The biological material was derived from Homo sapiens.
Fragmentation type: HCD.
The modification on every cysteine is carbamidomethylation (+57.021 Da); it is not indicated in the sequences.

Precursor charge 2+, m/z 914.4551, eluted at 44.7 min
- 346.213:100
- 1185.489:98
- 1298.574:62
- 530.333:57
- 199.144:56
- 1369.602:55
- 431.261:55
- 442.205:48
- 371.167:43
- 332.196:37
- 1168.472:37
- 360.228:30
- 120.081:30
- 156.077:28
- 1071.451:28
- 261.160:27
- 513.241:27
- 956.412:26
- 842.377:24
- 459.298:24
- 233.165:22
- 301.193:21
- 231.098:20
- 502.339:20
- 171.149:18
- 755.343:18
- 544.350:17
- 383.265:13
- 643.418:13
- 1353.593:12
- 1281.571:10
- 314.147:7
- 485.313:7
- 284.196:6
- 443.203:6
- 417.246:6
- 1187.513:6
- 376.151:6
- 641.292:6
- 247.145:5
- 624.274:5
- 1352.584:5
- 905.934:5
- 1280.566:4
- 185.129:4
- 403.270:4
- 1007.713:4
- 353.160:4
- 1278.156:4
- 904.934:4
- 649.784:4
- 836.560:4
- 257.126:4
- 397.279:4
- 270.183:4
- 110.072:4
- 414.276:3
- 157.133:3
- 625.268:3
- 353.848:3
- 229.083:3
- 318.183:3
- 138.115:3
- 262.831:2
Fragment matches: 156.08 [y1 +H]; 257.13 [y2 +T]; 314.15 [y3 +G]; 371.17 [y4 +G]; 442.21 [y5 +A]; 513.24 [y6 +A]; 641.29 [y7 +Q]; 755.34 [y8 +N]; 842.38 [y9 +S]; 956.41 [y10 +N]; 1071.45 [y11 +D]; 1185.49 [y12 +N]; 1298.57 [y13 +I]; 649.78 [y13++]; 1369.60 [y14 +A]; 199.14 [b2 +VV]; 346.21 [b3 +F]; 459.30 [b4 +L]; 530.33 [b5 +A]; 643.42 [b6 +I]; 353.16 [y4-H2O]; 624.27 [y7-NH3]; 1168.47 [y12-NH3]; 1280.57 [y13-H2O]; 1352.58 [y14-NH3]; 171.15 [a2]; 502.34 [a5]; 905.93 [p-NH3++]; 157.13 [int. LA-CO]; 185.13 [int. LA]; 233.17 [int. FL-CO]; 247.15 [int. VF]; 261.16 [int. FL]; 332.20 [int. FLA]; 360.23 [int. VFL]; 110.07 [imm. H]; 120.08 [imm. F]
Putative IDs:
* VVFLAINDNSNQAAGGTH: 99%
Elemental formula: C78H122N24O27 | Calculated monoisotopic mass: 1826.8911 Da | Precursor mass error: +2.5 ppm | Share of listed intensity explained: 81% | Bond coverage: 16 of 17 | Organism: Homo sapiens | Observed mass: 1826.896 Da | Residues the ladder does not order: none